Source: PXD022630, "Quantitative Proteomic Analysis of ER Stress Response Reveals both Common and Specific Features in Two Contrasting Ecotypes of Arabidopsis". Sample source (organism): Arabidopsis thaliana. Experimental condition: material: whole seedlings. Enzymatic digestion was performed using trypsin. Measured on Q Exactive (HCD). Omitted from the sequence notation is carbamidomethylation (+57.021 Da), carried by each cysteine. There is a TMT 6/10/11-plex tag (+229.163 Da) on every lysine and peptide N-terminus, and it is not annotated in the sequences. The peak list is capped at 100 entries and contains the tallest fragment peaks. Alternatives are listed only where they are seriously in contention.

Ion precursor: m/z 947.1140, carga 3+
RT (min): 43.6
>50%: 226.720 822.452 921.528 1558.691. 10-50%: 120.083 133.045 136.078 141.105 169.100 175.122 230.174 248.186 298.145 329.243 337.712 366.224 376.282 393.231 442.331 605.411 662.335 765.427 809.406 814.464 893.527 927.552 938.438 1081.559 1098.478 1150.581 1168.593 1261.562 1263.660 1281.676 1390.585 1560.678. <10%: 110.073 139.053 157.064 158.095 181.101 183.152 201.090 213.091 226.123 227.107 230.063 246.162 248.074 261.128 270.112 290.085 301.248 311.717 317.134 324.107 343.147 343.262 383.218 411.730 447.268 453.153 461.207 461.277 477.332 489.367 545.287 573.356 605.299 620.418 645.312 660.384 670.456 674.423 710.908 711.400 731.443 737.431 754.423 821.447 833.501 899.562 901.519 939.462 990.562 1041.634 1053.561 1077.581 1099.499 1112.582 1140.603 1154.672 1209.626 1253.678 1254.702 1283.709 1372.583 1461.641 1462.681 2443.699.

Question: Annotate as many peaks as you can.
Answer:
y1 +R 175.122
y2 +A 246.162
y3 +F 393.231
y6 +GPD 662.335
y7 +F 809.406
y8 +E 938.438
y9 +C 1098.478
y10 +Y 1261.562
y11 +E 1390.585
y12 +A 1461.641
y13 +P 1558.691
b1 +V 329.243
b2 +L 442.331
b4 +YC 765.427
b5 +G 822.452
b6 +V 921.528
b7 +C 1081.559
b8 +S 1168.593
b9 +L 1281.676
y1-NH3 158.095
y6-NH3 645.312
y8-NH3^2+ 461.207
y11-H2O 1372.583
b8-H2O 1150.581
b9-H2O 1263.660
a1 301.248
a4 737.431
a6 893.527
a7 1053.561
a8 1140.603
a9 1253.678
int. PA-CO 141.105
int. PA 169.100
int. AE 201.090
int. PD 213.091
int. CS-H2O 230.063
int. CS 248.074
int. GPD 270.112
int. CE 290.085
int. PAE 298.145
int. CGV 317.134
int. YC 324.107
int. EYC 453.153
imm(F) 120.083
imm(C(cam)) 133.045
imm(Y) 136.078
cleaved tag 230.174
y9 isotope 1099.499
a9 isotope 1254.702

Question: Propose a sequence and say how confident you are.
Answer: VLYCGVCSLPAEYCEFGPDFAR (confidence 99%)

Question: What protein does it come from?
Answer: (thale cress) hypothetical protein (AT9943_LOCUS18928, A0A7G2F7P3), residues 184 to 205; the same sequence is also encoded elsewhere (other genes: 2).

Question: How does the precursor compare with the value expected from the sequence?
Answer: Calculation gives m/z 947.1079, hence an error of +6.5 ppm.

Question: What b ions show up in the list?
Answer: b1, b2, b4, b5, b6, b7, b8 and b9.